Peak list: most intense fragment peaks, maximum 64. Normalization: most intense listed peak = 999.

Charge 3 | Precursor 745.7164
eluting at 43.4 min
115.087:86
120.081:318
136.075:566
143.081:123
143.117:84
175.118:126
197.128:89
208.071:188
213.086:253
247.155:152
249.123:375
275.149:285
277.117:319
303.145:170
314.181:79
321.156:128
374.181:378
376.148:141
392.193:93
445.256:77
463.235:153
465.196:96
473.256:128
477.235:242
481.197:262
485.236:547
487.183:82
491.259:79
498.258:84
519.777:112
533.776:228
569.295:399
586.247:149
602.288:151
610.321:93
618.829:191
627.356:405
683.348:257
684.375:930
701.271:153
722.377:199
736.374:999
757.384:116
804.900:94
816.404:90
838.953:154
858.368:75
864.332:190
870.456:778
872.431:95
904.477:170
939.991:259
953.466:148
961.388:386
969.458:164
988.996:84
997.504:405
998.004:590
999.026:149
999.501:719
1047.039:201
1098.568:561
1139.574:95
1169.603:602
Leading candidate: AAVDAMTRHLAVEWGPQNIR 0.99
Chemical formula: C97H155N31O28S
Intensity explained: 49%
Cleavages seen: 14 of 19
From protein: Peroxisomal 2,4-dienoyl-CoA reductase [(3E)-enoyl-CoA-producing] (DECR2, Q9NUI1)
Position in protein: 183-202
Species: Homo sapiens
Measured neutral mass: 2234.127 Da
Order not shown by the fragments: T7-R8, P16-I19
Fragment assignments: 115.087 [a2], 143.081 [b2], 175.118 [y1], 314.181 [y5++], 477.235 [b9++], 533.776 [b10++], 569.295 [b11++], 618.829 [b12++], 627.356 [y5], 683.348 [b13++], 684.375 [y6], 804.900 [b15++], 816.404 [b8], 838.953 [y14++], 870.456 [y7], 904.477 [y15++], 939.991 [y16++], 953.466 [b9], 988.996 [y17-NH3++], 997.504 [y17++], 998.004 [y17++ 13C], 999.501 [y8], 1047.039 [y18++], 1098.568 [y9], 1169.603 [y10]

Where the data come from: The biological source of the sample is Homo sapiens. Peptides were generated by digestion with trypsin. The data were collected using HCD fragmentation.